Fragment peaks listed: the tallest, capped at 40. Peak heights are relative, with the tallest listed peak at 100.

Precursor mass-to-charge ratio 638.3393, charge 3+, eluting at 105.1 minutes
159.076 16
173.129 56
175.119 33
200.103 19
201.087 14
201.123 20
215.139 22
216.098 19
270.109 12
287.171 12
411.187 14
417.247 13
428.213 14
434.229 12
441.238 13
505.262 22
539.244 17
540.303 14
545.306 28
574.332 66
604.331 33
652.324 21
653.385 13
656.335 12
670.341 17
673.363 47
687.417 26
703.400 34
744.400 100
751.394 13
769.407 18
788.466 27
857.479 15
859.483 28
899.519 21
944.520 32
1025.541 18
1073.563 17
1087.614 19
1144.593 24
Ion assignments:
mz,ion
175.12,y1 +R
417.25,y3 +LE
545.31,y4 +Q
673.36,y5 +Q
744.40,y6 +A
857.48,y7 +I
944.52,y8 +S
1073.56,y9 +E
1144.59,y10 +A
670.34,b6
769.41,b7 +V
656.34,y5-17
411.19,b4-18
539.24,b5-18
652.32,b6-18
751.39,b7-18
215.14,a2
173.13,int(SI-28)
200.10,int(AQ)
201.09,int(AE)
201.12,int(SI)
428.21,int(LDAQ)
Possible peptides: {"ELDAQLVAESIAQQLER": "99%"}
PTMs: none | Theoretical neutral mass: 1911.9902 Da | Intensity explained: 58% | Bonds covered: 10 of 16 | Species: Paracoccus denitrificans | Observed mass: 1911.996 Da | Stretches of unproven order: E1-L6, L15-E16

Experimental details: Source organism: Paracoccus denitrificans SD1. Sample conditions: material: cells. Protease for the digest: trypsin. Mass spectrometer: Orbitrap Exploris 480. Fragmentation method: HCD.